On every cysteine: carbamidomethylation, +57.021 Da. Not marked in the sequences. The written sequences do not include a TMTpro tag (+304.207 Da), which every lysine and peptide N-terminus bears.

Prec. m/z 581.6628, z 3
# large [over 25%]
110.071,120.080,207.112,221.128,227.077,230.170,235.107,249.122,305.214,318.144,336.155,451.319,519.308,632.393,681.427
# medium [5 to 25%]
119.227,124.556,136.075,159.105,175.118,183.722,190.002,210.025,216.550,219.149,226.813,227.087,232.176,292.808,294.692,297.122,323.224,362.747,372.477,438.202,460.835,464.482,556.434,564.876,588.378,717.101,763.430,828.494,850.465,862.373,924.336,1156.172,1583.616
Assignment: VDLMSFSAHK
Estimated probability: 99%
Theoretical neutral mass: 1741.9682 Da
Mass error: -0.9 ppm
Bonds covered: 6 of 9
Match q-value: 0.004
Residues the ladder does not order: V1-D2, F6-A8
Assigned peaks:
110.071 → H immonium
120.080 → F immonium
294.692 → y2^2+
305.214 → cleaved tag
451.319 → y1
519.308 → b2
588.378 → y2
632.393 → b3
763.430 → b4
850.465 → b5

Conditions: The sample was digested using trypsin. Acquisition was done on Orbitrap Exploris 480. Processing: isotope clusters collapsed and converted to charge 1; other peaks left as measured.